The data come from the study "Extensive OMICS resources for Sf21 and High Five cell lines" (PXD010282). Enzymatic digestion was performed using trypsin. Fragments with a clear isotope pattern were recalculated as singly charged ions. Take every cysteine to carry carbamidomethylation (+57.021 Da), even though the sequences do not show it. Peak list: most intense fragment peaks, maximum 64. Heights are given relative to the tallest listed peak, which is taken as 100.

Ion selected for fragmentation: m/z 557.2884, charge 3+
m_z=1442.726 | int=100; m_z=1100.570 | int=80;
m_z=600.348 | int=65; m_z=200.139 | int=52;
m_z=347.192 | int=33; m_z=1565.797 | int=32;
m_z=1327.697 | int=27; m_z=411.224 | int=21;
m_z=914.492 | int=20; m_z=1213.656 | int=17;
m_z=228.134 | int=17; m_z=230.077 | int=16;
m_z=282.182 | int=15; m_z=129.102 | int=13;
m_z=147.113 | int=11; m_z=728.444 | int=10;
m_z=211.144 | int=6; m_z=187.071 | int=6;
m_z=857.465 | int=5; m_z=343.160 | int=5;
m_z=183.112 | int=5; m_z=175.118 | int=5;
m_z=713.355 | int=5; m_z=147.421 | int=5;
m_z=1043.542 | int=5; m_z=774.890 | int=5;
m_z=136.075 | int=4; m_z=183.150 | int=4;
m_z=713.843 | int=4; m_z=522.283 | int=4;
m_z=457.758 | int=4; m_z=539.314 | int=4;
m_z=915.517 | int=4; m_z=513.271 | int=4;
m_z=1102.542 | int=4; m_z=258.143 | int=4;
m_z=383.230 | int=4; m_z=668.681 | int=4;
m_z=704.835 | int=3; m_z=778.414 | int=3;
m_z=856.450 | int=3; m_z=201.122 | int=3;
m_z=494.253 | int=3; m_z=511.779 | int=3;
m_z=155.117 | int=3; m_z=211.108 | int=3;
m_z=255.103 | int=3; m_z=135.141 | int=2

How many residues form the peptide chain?
A total of 15 residues.

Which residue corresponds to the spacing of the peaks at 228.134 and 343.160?
It works out to 115.026, which fits aspartate (D) (residue mass 115.027).

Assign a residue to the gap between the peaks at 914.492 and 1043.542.
The residue mass of glutamate (E) is 129.043, which matches the gap of 129.050.

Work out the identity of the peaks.
175.118 (y1), 600.348 (y5), 728.444 (y6), 914.492 (y8), 457.758 (y8^2), 1043.542 (y9), 522.283 (y9^2), 1100.570 (y10), 1213.656 (y11), 1327.697 (y12), 1442.726 (y13), 778.414 (y14^2), 228.134 (b2), 343.160 (b3), 513.271 (y9-18^2), 713.355 (y13-17^2), 211.108 (b2-17), 200.139 (a2), 183.112 (int. LS-18), 187.071 (int. GE), 201.122 (int. LS), 230.077 (int. DN), 258.143 (int. EK)

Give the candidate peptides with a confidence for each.
NLDNLGEGEKPQLSR
Confidence: firm, 99%

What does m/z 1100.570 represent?
The ion at m/z 1100.570 is y10, corresponding to the last 10 residues (GEGEKPQLSR), charge 1+.

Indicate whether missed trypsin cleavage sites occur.
Count: 0.

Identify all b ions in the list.
b2 and b3.